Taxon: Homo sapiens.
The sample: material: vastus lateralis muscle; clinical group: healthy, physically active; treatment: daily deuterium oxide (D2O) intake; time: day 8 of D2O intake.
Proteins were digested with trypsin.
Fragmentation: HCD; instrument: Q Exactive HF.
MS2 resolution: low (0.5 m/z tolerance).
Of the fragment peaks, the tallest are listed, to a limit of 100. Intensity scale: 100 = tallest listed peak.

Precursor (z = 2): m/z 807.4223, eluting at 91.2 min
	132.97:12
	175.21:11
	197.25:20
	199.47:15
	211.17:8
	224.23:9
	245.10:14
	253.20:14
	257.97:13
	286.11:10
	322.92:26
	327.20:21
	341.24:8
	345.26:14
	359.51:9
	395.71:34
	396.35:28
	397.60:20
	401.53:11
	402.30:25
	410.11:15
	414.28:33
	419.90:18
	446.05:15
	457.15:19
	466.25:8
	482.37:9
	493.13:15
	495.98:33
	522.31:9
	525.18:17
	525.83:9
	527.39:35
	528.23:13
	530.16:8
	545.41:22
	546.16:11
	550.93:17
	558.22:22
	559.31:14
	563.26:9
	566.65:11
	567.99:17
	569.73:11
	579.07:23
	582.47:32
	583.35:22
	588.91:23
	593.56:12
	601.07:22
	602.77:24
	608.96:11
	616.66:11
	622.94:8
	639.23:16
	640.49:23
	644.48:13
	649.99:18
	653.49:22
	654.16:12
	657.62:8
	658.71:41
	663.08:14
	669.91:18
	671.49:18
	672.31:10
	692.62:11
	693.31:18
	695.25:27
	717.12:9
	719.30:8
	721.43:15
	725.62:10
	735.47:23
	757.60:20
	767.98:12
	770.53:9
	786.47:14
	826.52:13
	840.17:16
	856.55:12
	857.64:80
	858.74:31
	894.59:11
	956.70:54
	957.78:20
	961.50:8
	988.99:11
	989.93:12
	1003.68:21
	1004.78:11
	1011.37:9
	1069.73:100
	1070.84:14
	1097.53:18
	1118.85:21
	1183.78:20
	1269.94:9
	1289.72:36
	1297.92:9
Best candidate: [Carbamyl]-DVSSIIVAFGYPFR, probability 0.85 or none of these, probability 0.15
Modifications: carbamylation on the N-terminus
Calculated mass: 1612.8249 Da
Share of listed intensity explained: 30%
Bond coverage: 7 of 13
Order taken from the database: D1-S3, S4-I5, F9-G10, Y11-F13
Ion assignments: 175.21 -> y(1), 327.20 -> b(3)-18, 345.26 -> b(3), 414.28 -> b(4)-18, 527.39 -> b(5)-18, 528.23 -> b(5)-18 M+1, 545.41 -> b(5), 582.47 -> y(4), 640.49 -> b(6)-18, 757.60 -> b(7), 786.47 -> y(6), 857.64 -> y(7), 858.74 -> y(7) M+1, 956.70 -> y(8), 957.78 -> y(8) M+1, 1069.73 -> y(9), 1070.84 -> y(9) M+1, 1269.94 -> y(11)